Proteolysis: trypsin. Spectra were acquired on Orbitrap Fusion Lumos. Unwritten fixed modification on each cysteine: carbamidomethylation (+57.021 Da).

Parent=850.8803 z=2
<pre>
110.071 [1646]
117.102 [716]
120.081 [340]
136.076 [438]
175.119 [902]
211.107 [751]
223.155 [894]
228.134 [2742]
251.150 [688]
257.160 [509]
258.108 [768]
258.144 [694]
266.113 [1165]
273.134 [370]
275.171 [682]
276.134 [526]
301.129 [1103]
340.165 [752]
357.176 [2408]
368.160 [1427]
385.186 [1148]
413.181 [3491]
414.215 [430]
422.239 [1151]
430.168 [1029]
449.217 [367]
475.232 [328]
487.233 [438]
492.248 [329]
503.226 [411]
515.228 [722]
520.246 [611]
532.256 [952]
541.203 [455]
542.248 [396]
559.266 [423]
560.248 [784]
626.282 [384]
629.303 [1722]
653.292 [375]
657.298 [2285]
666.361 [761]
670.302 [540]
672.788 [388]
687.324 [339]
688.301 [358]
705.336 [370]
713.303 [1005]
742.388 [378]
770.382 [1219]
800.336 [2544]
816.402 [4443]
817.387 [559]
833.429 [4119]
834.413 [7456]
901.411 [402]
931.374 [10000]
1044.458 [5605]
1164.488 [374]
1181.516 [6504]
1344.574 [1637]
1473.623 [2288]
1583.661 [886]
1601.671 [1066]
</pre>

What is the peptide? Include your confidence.
#1 VQEYHIMSSCYQR, confident

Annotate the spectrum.
y(1) at 175.119 | y(5) at 713.303 | y(6) at 800.336 | y(7) at 931.374 | y(8) at 1044.458 | y(9) at 1181.516 | y(10) at 1344.574 | y(10) 2+ at 672.788 | y(11) at 1473.623 | y(12) at 1601.671 | b(2) at 228.134 | b(3) at 357.176 | b(5) at 657.298 | b(6) at 770.382 | y(3)-NH3 at 449.217 | y(9)-NH3 at 1164.488 | y(12)-H2O at 1583.661 | b(2)-NH3 at 211.107 | a(5) at 629.303 | a(6) at 742.388 | int. HI-CO at 223.155 | int. HI at 251.150 | int. QE at 258.108 | int. YH-CO at 273.134 | int. YH at 301.129 | int. YHI at 414.215 | H immonium at 110.071 | Y immonium at 136.076

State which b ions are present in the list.
b2, b3, b5 and b6.